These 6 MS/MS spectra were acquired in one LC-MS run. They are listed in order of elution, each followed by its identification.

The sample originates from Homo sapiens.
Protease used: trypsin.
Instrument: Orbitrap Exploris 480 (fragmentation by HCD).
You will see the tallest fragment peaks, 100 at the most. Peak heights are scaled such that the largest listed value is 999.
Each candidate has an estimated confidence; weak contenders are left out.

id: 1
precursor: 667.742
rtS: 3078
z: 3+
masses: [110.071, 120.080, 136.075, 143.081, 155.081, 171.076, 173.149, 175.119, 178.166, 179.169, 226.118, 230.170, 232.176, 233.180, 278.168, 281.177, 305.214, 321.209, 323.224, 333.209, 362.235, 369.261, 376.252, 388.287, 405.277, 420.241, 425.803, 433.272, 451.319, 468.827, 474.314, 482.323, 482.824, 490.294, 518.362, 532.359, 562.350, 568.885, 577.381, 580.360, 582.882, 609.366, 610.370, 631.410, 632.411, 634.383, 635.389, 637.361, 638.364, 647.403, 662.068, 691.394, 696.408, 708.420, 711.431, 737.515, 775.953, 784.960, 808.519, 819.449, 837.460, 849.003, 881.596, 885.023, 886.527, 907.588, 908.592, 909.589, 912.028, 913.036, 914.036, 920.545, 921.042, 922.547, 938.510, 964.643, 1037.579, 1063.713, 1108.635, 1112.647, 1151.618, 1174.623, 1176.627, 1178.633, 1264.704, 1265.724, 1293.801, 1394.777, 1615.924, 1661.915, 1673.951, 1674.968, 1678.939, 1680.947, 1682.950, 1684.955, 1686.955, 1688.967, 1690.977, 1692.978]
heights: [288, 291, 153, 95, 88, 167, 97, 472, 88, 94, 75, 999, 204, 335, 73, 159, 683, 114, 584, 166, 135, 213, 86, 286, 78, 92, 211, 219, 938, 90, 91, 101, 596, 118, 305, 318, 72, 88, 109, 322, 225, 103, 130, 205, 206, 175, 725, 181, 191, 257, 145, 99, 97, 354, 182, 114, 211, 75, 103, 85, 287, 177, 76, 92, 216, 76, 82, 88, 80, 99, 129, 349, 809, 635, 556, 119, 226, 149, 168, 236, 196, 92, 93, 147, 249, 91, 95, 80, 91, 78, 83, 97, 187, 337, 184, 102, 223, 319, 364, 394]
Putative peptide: [TMTpro]-K[TMTpro]LNVTEQEK[TMTpro] [99%]
Explained intensity: 32%; Cleavages seen: 8 of 8; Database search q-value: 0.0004; Order not fixed by the main ion series: none
Ion assignments: whole tag 305.214 | b1²⁺ 369.261 | b2²⁺ 425.803 | y1 451.319 | b3-NH3²⁺ 474.314 | b3²⁺ 482.824 | b4²⁺ 532.359 | y2-H2O 562.350 | y2 580.360 | b5²⁺ 582.882 | b6²⁺ 647.403 | parent-NH3³⁺ 662.068 | y3-NH3 691.394 | y3 708.420 | b7²⁺ 711.431 | b1 737.515 | b8²⁺ 775.953 | y4-H2O 819.449 | y4 837.460 | y5 938.510 | b3 964.643 | y6 1037.579 | b4 1063.713 | y7 1151.618 | y8 1264.704 | b6 1293.801

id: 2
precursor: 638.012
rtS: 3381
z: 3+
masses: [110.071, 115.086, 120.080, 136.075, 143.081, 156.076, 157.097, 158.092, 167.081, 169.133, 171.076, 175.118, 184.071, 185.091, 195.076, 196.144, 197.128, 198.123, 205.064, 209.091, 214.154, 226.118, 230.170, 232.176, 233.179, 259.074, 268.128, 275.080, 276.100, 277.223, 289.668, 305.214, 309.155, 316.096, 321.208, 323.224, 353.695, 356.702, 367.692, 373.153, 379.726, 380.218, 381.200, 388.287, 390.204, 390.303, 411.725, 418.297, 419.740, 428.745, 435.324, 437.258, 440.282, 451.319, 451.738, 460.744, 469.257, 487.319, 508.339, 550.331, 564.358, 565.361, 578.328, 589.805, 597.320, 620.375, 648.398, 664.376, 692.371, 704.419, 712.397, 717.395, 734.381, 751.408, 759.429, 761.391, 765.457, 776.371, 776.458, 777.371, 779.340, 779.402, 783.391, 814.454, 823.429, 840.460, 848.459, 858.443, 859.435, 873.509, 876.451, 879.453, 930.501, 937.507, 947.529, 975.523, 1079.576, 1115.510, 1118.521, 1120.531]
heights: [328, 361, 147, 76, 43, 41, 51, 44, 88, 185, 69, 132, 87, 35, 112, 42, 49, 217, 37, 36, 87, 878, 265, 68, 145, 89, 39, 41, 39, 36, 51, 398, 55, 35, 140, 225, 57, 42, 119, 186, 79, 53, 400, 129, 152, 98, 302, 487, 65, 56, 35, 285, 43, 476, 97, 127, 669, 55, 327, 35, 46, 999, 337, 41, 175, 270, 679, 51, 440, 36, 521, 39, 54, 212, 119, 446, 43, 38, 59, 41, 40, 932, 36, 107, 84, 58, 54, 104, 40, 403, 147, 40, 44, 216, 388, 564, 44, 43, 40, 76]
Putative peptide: [TMTpro]-LC[Carbamidomethyl]NSPVPQM[Oxidation]GGK[TMTpro] [99%]
Explained intensity: 67%; Cleavages seen: 11 of 11; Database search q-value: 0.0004; Order not fixed by the main ion series: none
Ion assignments: internal SP-CO 157.097 | internal SP-H2O 167.081 | internal PV-CO 169.133 | internal SP 185.091 | internal PV 197.128 | internal PQ-CO 198.123 | internal M[Oxidation]G 205.064 | internal PQ 226.118 | internal C[Carbamidomethyl]N 275.080 | internal QM[Oxidation] 276.100 | whole tag 305.214 | y4²⁺ 356.702 | internal PQM[Oxidation] 373.153 | a1 390.303 | b1 418.297 | y6-CH4SO²⁺ 437.258 | y1 451.319 | y6-NH3²⁺ 460.744 | y6²⁺ 469.257 | y2 508.339 | a2 550.331 | y3 565.361 | b2 578.328 | y4-CH4SO 648.398 | a3 664.376 | b3 692.371 | y4 712.397 | a4 751.408 | b4-H2O 761.391 | y5-CH4SO 776.458 | b4 779.402 | y5-NH3 823.429 | y5 840.460 | a5 848.459 | b5-H2O 858.443 | b5-NH3 859.435 | y6-CH4SO 873.509 | b5 876.451 | y6 937.507 | a6 947.529 | b6 975.523

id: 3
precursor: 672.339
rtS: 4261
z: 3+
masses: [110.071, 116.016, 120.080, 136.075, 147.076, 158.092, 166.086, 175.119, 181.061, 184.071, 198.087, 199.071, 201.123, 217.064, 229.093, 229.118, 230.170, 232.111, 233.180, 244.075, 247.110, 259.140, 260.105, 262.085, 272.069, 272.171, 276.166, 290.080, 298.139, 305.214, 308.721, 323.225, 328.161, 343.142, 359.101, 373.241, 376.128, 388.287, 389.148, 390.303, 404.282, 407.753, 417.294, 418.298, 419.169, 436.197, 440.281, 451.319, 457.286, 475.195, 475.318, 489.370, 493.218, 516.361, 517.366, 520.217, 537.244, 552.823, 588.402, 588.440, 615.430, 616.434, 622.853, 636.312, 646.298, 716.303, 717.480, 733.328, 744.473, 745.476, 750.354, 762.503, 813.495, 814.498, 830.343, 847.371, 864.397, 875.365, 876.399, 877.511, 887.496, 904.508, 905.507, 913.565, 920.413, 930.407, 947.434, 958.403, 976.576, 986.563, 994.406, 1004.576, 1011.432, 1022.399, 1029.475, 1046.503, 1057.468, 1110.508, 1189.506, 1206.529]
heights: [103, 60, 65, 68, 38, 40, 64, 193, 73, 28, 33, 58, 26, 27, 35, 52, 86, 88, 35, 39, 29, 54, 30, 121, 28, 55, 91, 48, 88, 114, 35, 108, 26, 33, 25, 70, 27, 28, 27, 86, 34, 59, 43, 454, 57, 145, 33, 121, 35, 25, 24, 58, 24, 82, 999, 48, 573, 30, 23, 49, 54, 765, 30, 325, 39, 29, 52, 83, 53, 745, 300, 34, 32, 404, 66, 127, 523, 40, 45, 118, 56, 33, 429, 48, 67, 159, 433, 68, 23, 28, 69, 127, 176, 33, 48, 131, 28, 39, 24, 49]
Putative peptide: [TMTpro]-LVVEC[Carbamidomethyl]VM[Oxidation]NNVTC[Carbamidomethyl]TR [99%]
Explained intensity: 73%; Cleavages seen: 13 of 13; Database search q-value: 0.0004; Order not fixed by the main ion series: none
Ion assignments: y1-NH3 158.092 | y1 175.119 | internal VT 201.123 | internal NN 229.093 | internal VE 229.118 | internal C[Carbamidomethyl]V-CO 232.111 | internal VM[Oxidation] 247.110 | y2-NH3 259.140 | internal C[Carbamidomethyl]V 260.105 | internal M[Oxidation]N 262.085 | internal EC[Carbamidomethyl]-H2O 272.069 | y2 276.166 | internal EC[Carbamidomethyl] 290.080 | whole tag 305.214 | internal NNV 328.161 | internal M[Oxidation]NN 376.128 | internal VEC[Carbamidomethyl] 389.148 | a1 390.303 | b1 418.298 | y3-NH3 419.169 | y3 436.197 | internal VM[Oxidation]NN 475.195 | a2 489.370 | b2 517.366 | y4-NH3 520.217 | y4 537.244 | a3 588.440 | b3 616.434 | y5 636.312 | a4 717.480 | y6-NH3 733.328 | b4 745.476 | y6 750.354 | y7-NH3 847.371 | y7 864.397 | a5 877.511 | b5-H2O 887.496 | b5 905.507 | y8-CH4SO 947.434 | a6 976.576 | b6-H2O 986.563 | y8-NH3 994.406 | b6 1004.576 | y8 1011.432 | y9-CH4SO 1046.503 | y9 1110.508 | y10-CH4SO 1206.529

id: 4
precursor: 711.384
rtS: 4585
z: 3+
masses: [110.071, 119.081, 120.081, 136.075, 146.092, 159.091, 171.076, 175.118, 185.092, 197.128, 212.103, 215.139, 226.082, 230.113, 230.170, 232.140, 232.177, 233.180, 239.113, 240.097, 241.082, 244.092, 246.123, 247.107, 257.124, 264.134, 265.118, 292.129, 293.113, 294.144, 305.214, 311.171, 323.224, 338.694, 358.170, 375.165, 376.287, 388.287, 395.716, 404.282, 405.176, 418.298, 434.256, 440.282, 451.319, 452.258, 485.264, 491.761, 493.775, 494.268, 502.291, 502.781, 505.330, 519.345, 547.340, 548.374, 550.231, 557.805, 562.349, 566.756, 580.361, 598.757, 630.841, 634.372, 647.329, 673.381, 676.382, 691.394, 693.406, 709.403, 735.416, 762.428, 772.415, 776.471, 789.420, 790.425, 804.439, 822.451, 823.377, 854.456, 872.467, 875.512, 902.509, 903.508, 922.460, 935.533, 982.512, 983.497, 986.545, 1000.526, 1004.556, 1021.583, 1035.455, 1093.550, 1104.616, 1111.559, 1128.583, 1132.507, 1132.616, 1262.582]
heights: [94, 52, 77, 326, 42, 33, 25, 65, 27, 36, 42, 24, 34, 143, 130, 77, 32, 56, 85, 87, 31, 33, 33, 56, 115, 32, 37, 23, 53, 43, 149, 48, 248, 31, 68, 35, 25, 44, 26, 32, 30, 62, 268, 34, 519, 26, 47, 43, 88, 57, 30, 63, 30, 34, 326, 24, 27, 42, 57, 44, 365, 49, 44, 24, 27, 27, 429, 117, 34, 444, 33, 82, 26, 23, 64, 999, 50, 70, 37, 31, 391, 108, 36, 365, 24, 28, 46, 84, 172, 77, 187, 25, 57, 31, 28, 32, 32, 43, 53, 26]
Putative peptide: [TMTpro]-EIENLTQQYEEK[TMTpro] [99%]
Explained intensity: 69%; Cleavages seen: 11 of 11; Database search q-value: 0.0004; Order not fixed by the main ion series: none
Ion assignments: imm Y 136.075 | internal LT-H2O 197.128 | internal TQ-H2O 212.103 | internal LT 215.139 | internal EN-H2O 226.082 | internal TQ 230.113 | internal EN 244.092 | internal QQ 257.124 | internal QY-CO 264.134 | internal YE-CO 265.118 | internal QY 292.129 | internal YE 293.113 | whole tag 305.214 | internal TQQ 358.170 | b1 434.256 | y1 451.319 | y5-H2O²⁺ 491.761 | a2 519.345 | b2 547.340 | y2-H2O 562.349 | y2 580.361 | b3 676.382 | y3-H2O 691.394 | y3 709.403 | a4 762.428 | b4-H2O 772.415 | b4 790.425 | y4-H2O 854.456 | y4 872.467 | a5 875.512 | b5 903.508 | y5-H2O 982.512 | y5-NH3 983.497 | b6-H2O 986.545 | y5 1000.526 | b6 1004.556 | a7 1104.616 | y6-NH3 1111.559 | y6 1128.583 | b7 1132.616
Probable co-eluting peptide: [TMTpro]-ISETSLPPDM[Oxidation]YEC[Carbamidomethyl]LR, charge 3, m/z 711.02; its peaks: y1 175.118 | b2 505.330 | b3 634.372 | b4 735.416 | b5 822.451 | b6 935.533

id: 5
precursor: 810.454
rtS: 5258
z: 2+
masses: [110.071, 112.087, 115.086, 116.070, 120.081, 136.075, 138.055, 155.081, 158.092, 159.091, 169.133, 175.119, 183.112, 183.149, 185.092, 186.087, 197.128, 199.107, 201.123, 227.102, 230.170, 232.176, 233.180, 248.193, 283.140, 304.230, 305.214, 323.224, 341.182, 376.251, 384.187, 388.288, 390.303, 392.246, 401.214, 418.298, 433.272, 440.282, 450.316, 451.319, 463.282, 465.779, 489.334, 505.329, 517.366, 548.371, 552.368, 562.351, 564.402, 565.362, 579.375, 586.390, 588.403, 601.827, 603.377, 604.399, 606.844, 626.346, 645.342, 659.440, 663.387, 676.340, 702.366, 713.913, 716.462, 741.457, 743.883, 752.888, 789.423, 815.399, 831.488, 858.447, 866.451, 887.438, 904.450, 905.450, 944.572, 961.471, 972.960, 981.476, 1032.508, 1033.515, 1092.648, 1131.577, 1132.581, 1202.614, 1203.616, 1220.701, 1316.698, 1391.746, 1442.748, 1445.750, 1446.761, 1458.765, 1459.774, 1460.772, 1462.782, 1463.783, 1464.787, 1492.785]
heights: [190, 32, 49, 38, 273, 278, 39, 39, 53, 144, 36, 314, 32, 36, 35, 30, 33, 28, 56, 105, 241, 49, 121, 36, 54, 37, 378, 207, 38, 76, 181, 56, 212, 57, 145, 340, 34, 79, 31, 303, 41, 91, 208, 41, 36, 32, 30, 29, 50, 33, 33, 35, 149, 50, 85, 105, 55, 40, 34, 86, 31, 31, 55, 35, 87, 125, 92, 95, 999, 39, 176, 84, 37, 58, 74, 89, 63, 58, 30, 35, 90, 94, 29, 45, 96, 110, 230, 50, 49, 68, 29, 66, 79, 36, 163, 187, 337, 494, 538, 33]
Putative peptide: [TMTpro]-IAVAGDLFQPER [99%]
Explained intensity: 39%; Cleavages seen: 9 of 11; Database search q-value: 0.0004; Order not fixed by the main ion series: F8-Q9, P10-E11
Ion assignments: imm R-NH3 112.087 | imm F 120.081 | y1-NH3 158.092 | y1 175.119 | whole tag 305.214 | y3-NH3 384.187 | a1 390.303 | y3 401.214 | b1 418.298 | b2 489.334 | b3 588.403 | b4 659.440 | y5 676.340 | b5 716.462 | y6 789.423 | b6 831.488 | y7 904.450 | b7 944.572 | y8 961.471 | y9 1032.508 | y9 iso1 1033.515 | y10 1131.577 | y11 1202.614

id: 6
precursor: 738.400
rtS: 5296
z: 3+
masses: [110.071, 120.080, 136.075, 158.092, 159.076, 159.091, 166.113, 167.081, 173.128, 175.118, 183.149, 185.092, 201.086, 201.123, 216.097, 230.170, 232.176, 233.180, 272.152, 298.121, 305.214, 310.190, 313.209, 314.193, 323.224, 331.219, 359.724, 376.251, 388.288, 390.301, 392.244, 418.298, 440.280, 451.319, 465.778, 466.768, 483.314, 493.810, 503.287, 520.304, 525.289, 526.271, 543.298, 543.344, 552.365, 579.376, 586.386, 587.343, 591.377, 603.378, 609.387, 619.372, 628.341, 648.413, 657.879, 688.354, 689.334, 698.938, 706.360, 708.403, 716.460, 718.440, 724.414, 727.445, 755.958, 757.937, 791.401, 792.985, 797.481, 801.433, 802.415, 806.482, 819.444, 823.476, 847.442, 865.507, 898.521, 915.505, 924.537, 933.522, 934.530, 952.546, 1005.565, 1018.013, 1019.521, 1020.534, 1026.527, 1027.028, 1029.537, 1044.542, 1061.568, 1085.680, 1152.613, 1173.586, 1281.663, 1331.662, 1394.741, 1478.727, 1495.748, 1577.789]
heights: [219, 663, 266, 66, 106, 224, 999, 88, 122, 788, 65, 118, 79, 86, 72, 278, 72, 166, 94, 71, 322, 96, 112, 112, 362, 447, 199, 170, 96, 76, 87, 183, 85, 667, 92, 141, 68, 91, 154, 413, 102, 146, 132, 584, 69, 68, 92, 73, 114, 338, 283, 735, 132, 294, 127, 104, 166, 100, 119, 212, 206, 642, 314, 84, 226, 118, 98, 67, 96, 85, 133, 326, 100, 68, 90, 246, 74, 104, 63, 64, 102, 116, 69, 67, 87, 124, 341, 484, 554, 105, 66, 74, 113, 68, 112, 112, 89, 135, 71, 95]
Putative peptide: [TMTpro]-SQVVFSAEELIYPDRR [99%]
Explained intensity: 48%; Cleavages seen: 13 of 15; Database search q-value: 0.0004; Order not fixed by the main ion series: A7-E8, P13-D14
Ion assignments: imm F 120.080 | imm Y 136.075 | y1-NH3 158.092 | internal SA 159.076 | y2²⁺ 166.113 | y1 175.118 | internal AE 201.086 | y4²⁺ 272.152 | whole tag 305.214 | y2-H2O 313.209 | y2-NH3 314.193 | y2 331.219 | b1 392.244 | y7²⁺ 466.768 | b2 520.304 | y4-H2O 525.289 | y4-NH3 526.271 | y4 543.298 | a3 591.377 | b3 619.372 | y5-H2O 688.354 | y5-NH3 689.334 | y5 706.360 | b4 718.440 | y6-H2O 801.433 | y6-NH3 802.415 | y6 819.444 | y14²⁺ 847.442 | b5 865.507 | y7-NH3 915.505 | b6-H2O 934.530 | b6 952.546 | b7-H2O 1005.565 | y8-NH3 1044.542 | y8 1061.568 | b8 1152.613 | y9-NH3 1173.586 | b9 1281.663 | y11-NH3 1331.662 | b10 1394.741 | y12-NH3 1478.727 | y12 1495.748 | y13-NH3 1577.789